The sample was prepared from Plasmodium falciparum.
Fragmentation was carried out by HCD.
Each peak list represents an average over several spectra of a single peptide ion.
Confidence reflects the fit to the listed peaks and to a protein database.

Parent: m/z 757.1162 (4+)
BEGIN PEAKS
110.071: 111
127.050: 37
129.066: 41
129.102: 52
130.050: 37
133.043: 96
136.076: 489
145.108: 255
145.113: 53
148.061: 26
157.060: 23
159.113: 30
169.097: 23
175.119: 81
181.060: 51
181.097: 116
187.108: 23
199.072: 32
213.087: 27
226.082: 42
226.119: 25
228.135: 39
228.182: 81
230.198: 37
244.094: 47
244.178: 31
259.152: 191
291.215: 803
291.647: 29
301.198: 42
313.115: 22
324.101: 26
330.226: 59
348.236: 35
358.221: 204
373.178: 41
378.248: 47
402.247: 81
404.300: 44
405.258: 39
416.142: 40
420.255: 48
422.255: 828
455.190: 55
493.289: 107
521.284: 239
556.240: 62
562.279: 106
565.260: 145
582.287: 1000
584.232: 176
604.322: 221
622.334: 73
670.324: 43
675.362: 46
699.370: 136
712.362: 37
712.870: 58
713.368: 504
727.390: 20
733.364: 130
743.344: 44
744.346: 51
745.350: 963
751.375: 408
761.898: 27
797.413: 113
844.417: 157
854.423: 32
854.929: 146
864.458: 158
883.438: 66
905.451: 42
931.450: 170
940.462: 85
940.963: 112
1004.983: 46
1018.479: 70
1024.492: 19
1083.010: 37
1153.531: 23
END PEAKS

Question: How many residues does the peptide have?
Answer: Length: 22 residues.

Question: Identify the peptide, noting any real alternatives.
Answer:
1. (itraq4)-NVYTEIC(cam)EK(itraq4)PANGNESSVYC(cam)MK(itraq4) (99%)

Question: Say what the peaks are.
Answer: imm. C(cam) (133.043); imm. Y (136.076); intact tag (145.108); internal SV-CO (159.113); internal PA (169.097); internal SV (187.108); internal NE-H2O (226.082); internal NE (244.094); b1 (259.152); y1 (291.215); y3^2 (291.647); internal YC(cam) (324.101); a2 (330.226); b2 (358.221); y4^2 (373.178); internal EK(itraq4) (402.247); y2 (422.255); a3 (493.289); b3 (521.284); internal C(cam)EK(itraq4) (562.279); y3-NH3 (565.260); y3 (582.287); b4-H2O (604.322); b4 (622.334); internal IC(cam)EK(itraq4) (675.362); b9^2 (713.368); b5-H2O (733.364); y4 (745.350); b5 (751.375); b10^2 (761.898); b11^2 (797.413); y5 (844.417); b6 (864.458); y6 (931.450); y7 (1018.479); b7 (1024.492); b17-NH3^2 (1083.010); b8 (1153.531)